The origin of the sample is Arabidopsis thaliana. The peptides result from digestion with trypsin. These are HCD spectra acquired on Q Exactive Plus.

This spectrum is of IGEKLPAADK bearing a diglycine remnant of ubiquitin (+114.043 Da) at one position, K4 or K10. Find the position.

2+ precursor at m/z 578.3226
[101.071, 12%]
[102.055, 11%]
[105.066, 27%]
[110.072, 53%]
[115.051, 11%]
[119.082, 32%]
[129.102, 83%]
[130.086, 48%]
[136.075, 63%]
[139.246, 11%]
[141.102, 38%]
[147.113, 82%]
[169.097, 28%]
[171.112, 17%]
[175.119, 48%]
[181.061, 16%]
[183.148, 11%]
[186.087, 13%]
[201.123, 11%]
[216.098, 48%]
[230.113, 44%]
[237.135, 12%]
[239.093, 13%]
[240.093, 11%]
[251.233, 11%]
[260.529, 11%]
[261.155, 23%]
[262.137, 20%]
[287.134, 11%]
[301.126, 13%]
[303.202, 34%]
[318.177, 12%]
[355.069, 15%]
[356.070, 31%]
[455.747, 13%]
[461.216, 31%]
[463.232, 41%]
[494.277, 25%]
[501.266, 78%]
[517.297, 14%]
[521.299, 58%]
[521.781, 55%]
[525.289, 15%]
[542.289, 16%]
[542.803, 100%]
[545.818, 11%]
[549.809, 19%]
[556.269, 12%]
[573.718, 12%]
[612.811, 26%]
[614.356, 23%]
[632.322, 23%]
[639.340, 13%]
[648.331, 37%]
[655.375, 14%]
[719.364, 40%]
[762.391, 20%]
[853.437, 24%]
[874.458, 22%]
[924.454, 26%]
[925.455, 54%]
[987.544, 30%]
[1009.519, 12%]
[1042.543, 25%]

Site: K4. Peptide: IGEK[GG]LPAADK. Modification at K4 explains y1 at 147.113, y5 at 501.266 and y6 at 614.356; modification at K10 does not.

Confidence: 0.99
Peak labels: [(147.113, "y1"), (262.137, "y2"), (501.266, "y5"), (614.356, "y6"), (1042.543, "y9"), (521.781, "y9^2"), (171.112, "b2"), (542.289, "b4"), (655.375, "b5"), (1009.519, "b9"), (129.102, "y1-18"), (130.086, "y1-17"), (102.055, "Imm-E")]